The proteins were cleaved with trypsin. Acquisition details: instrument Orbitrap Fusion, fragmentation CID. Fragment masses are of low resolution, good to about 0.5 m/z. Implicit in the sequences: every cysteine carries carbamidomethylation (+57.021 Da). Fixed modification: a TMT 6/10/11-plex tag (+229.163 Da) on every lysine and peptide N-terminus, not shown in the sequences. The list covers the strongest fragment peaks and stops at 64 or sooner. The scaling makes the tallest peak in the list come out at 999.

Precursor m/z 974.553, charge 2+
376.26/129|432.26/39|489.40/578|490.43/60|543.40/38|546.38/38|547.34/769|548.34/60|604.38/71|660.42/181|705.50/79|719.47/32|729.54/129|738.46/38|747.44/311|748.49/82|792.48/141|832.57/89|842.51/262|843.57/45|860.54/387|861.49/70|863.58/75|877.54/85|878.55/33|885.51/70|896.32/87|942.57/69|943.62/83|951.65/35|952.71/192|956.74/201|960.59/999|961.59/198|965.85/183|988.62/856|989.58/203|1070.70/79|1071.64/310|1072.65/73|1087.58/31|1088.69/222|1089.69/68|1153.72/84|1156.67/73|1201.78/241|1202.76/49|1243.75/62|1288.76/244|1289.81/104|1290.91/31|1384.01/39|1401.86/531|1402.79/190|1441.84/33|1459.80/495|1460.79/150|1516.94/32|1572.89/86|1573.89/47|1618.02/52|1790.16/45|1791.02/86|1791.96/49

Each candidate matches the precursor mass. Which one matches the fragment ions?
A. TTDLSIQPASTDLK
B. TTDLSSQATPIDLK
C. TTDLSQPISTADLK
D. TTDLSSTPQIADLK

Candidate A. b and y ions that find a matching peak: 23 for A, 14 for B, 15 for C and 14 for D.

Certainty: 99%
Assignments: 376.26 = y1, 432.26 = b2, 489.40 = y2, 490.43 = y2 iso1, 547.34 = b3, 548.34 = b3 iso1, 604.38 = y3, 660.42 = b4, 705.50 = y4, 719.47 = a5, 729.54 = b5-H2O, 747.44 = b5, 748.49 = b5 iso1, 792.48 = y5, 832.57 = a6, 842.51 = b6-H2O, 843.57 = b6-H2O iso1, 860.54 = b6, 861.49 = b6 iso1, 863.58 = y6, 942.57 = y7-H2O, 943.62 = y7-NH3, 960.59 = y7, 961.59 = y7 iso1, 965.85 = precursor-H2O²⁺, 988.62 = b7, 989.58 = b7 iso1, 1070.70 = y8-H2O, 1071.64 = y8-NH3, 1072.65 = y8-NH3 iso1, 1088.69 = y8, 1089.69 = y8 iso1, 1156.67 = b9, 1201.78 = y9, 1202.76 = y9 iso1, 1243.75 = b10, 1288.76 = y10, 1289.81 = y10 iso1, 1401.86 = y11, 1402.79 = y11 iso1, 1441.84 = b12-H2O, 1459.80 = b12, 1460.79 = b12 iso1, 1516.94 = y12, 1572.89 = b13, 1573.89 = b13 iso1, 1618.02 = y13